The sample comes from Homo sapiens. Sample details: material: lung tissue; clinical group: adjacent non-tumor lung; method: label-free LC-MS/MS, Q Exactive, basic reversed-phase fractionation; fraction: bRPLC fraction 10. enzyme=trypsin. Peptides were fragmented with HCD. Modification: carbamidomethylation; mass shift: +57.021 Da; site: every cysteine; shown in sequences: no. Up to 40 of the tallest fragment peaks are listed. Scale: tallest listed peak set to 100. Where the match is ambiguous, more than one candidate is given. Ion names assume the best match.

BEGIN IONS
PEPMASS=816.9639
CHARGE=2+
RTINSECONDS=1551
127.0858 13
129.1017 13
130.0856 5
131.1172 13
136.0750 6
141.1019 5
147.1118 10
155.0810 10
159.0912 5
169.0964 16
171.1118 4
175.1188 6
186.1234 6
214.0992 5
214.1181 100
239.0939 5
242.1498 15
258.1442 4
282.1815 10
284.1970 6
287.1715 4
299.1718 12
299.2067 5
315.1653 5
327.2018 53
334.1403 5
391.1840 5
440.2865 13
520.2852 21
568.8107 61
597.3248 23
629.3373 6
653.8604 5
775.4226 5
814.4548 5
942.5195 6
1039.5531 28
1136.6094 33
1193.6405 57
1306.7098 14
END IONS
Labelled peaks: 175.1188 y1 +R, 629.3373 y6, 814.4548 y8 +GK, 942.5195 y10 +GA, 1039.5531 y11 +P, 520.2852 y11^2, 1136.6094 y12 +P, 568.8107 y12^2, 1193.6405 y13 +G, 597.3248 y13^2, 1306.7098 y14 +L, 653.8604 y14^2, 214.1181 b2 +[Carbamyl]-AV, 327.2018 b3 +L, 440.2865 b4 +L, 186.1234 a2, 299.2067 a3, 127.0858 int. GP-CO, 141.1019 int. AP-CO, 155.0810 int. GP, 169.0964 int. AP, 171.1118 int. LG, 284.1970 int. LLG, 287.1715 int. KGT
Best hit: [Carbamyl]-AVLLGPPGAGKGTQAPR (prob. 0.99)
PTMs: carbamylation on the N-terminus
Elemental formula: C71H121N23O21
Monoisotopic mass: 1631.9107 Da
Error: +1.5 ppm
Cleavages seen: 9 of 16
From protein: Adenylate kinase 2, mitochondrial (AK2, P54819)
Location: 18-34
Precursor neutral mass: 1631.913 Da
Order not shown by the fragments: A1-V2, G8-A9, G10-K11, G12-P16